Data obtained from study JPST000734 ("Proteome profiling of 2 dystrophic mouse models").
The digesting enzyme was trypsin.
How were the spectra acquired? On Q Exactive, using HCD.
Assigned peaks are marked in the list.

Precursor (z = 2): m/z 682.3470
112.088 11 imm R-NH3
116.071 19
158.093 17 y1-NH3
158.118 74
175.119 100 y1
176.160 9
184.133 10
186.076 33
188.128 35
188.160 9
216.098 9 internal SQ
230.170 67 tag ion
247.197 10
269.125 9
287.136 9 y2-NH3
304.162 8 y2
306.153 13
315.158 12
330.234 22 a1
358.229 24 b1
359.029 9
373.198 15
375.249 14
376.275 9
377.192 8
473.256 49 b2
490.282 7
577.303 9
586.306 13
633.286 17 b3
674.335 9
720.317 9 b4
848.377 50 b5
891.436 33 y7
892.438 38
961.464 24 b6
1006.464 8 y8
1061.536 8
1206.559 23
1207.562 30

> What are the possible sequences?
1. [+229.1629]-QDC[+57.0215]SQLVER: almost certain, 99%

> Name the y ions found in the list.
y1, y2, y7 and y8.

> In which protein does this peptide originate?
E3 ubiquitin-protein ligase (Hectd1, F8WIE5), residues 934 to 942.

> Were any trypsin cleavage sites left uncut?
Zero missed sites.